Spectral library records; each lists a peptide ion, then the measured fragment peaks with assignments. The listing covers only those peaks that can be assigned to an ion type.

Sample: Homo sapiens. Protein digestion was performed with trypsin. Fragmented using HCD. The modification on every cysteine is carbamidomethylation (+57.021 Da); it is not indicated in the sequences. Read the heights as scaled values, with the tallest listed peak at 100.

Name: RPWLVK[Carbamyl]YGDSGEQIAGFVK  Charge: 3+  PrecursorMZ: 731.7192
(120.081 10) "imm. F"
(129.102 18) "y_1-H2O"
(130.086 12) "y_1-NH3"
(136.075 96) "imm. Y"
(147.113 35) "y_1"
(187.071 8) "internal GE"
(221.092 8) "internal YG"
(246.181 30) "y_2"
(254.161 20) "b_2"
(260.087 11) "internal GDS"
(336.118 27) "internal YGD"
(393.249 13) "y_3"
(403.736 24) "b_6-NH3²⁺"
(412.249 30) "b_6²⁺"
(423.150 8) "internal YGDS"
(440.239 13) "b_3"
(450.270 53) "y_4"
(485.268 12) "b_7-NH3²⁺"
(493.781 12) "b_7²⁺"
(521.307 97) "y_5"
(525.329 9) "a_4"
(553.323 43) "b_4"
(571.293 8) "b_9-NH3²⁺"
(624.397 21) "a_5"
(634.392 59) "y_6"
(652.392 100) "b_5"
(685.833 9) "y_13²⁺"
(686.334 10) "y_13²⁺+i"
(716.354 8) "b_12²⁺"
(716.854 8) "b_12²⁺+i"
(745.424 17) "y_7-NH3"
(762.451 59) "y_7"
(780.381 8) "b_13²⁺"
(780.884 9) "b_13²⁺+i"
(806.467 74) "b_6-NH3"
(823.494 84) "b_6"
(891.494 29) "y_8"
(948.514 78) "y_9"
(958.563 8) "a_7"
(969.530 19) "b_7-NH3"
(986.557 27) "b_7"
(1024.024 8) "b_18²⁺"
(1026.551 12) "b_8-NH3"
(1035.547 59) "y_10"
(1043.577 12) "b_8"
(1141.578 17) "b_9-NH3"
(1150.574 31) "y_11"
(1158.605 23) "b_9"
(1189.584 14) "y_12-H2O"
(1207.595 70) "y_12"
(1285.630 8) "b_11-NH3"
(1370.657 33) "y_13"
Confidence: 0.99